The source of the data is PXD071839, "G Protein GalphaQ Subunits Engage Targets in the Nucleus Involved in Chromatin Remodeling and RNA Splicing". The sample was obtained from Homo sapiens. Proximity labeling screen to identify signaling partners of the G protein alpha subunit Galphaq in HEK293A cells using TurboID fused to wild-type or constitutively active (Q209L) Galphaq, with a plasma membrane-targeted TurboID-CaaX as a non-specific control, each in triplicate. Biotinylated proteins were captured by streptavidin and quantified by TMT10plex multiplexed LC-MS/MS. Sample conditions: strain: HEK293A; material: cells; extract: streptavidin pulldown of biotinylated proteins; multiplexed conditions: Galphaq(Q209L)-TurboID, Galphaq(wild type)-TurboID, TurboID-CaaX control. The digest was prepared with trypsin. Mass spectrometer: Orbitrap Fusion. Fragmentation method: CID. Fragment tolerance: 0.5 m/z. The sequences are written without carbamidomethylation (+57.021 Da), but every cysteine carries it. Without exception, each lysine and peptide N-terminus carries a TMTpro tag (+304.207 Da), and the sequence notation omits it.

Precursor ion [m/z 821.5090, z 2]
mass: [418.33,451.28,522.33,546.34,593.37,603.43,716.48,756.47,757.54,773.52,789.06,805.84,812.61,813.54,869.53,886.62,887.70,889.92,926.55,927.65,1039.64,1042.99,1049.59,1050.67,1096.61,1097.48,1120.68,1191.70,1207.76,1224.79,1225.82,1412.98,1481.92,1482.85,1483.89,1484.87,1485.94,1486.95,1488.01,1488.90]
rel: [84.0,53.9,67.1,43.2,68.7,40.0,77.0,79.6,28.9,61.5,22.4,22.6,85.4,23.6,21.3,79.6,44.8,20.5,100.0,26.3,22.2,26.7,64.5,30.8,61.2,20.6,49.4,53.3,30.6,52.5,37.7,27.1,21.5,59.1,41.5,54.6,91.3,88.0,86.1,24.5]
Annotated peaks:
y_1: 451.28
y_2: 522.33
y_3: 593.37
y_4: 756.47
y_5: 869.53
y_6: 926.55
y_7: 1039.64
y_8: 1096.61
y_9: 1224.79
b_1: 418.33
b_2: 546.34
b_3: 603.43
b_4: 716.48
b_5: 773.52
b_6: 886.62
b_7: 1049.59
b_8: 1120.68
b_9: 1191.70
p-H2O++: 812.61
y_4 M+1: 757.54
b_6 M+1: 887.70
y_6 M+1: 927.65
b_7 M+1: 1050.67
y_8 M+1: 1097.48
y_9 M+1: 1225.82
Top candidate: IQGLGLYAAK (99%)
Mass error: -4.6 ppm; Intensity explained: 68%; Neutral mass: 1641.003 Da; Residues the ladder does not order: none